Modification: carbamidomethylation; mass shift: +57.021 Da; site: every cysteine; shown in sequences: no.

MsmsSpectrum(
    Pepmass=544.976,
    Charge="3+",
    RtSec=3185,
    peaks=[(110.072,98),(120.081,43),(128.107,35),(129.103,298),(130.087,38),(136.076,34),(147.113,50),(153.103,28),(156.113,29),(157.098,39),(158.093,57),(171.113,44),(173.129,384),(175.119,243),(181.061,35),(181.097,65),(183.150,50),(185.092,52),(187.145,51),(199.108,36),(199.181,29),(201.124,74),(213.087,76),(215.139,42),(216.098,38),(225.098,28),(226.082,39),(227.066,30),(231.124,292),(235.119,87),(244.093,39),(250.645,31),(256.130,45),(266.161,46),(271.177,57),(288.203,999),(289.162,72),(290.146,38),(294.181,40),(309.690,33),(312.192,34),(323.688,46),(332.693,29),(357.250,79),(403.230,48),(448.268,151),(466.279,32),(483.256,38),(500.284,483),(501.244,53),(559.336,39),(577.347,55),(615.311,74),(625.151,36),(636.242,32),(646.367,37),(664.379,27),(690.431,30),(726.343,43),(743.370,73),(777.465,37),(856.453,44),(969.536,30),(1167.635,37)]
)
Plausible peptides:
1) TVKHPTLLQDPDLR	near certain
Share of listed intensity explained: 70% | Backbone bonds with an ion: 10 of 13 | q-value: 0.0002 | Protein match: Sorting nexin-2 (Snx2, Q9CWK8) | Position in protein: 246-259 | Order not shown by the fragments: T1-V2, K3-H4, P5-T6
Matched peaks:
- y1, 175.119
- y2, 288.203
- y3, 403.230
- y4, 500.284
- y4++, 250.645
- y5, 615.311
- y6, 743.370
- y7, 856.453
- y8, 969.536
- y10, 1167.635
- b2, 201.124
- b4, 466.279
- b6, 664.379
- b6++, 332.693
- b7, 777.465
- y1-NH3, 158.093
- y2-NH3, 271.177
- y4-NH3, 483.256
- y6-NH3, 726.343
- b3-NH3, 312.192
- b4-H2O, 448.268
- b6-H2O, 646.367
- b6-H2O++, 323.688
- a2, 173.129
- int(PT-CO), 171.113
- int(PT-H2O), 181.097
- int(DP-CO), 185.092
- int(TL-CO), 187.145
- int(PT), 199.108
- int(DP), 213.087
- int(TL), 215.139
- int(QD-CO), 216.098
- int(HP), 235.119
- int(QD), 244.093
- int(KH), 266.161
- H immonium, 110.072

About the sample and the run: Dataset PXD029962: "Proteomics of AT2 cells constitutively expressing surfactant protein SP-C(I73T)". The biological source of the sample is Mus musculus. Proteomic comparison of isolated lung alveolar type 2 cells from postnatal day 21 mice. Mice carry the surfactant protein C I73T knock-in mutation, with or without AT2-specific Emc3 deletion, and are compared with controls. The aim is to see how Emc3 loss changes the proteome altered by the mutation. Sample conditions: strain: C57BL/6J; material: isolated lung alveolar type 2 cells; genotype: Sftpc I73T knock-in with Emc3 deletion in AT2 cells (I73T/CreERT;Emc3 flox/flox). Proteins were proteolysed with trypsin. Peptides were fragmented with HCD and the spectra were recorded on Q Exactive HF.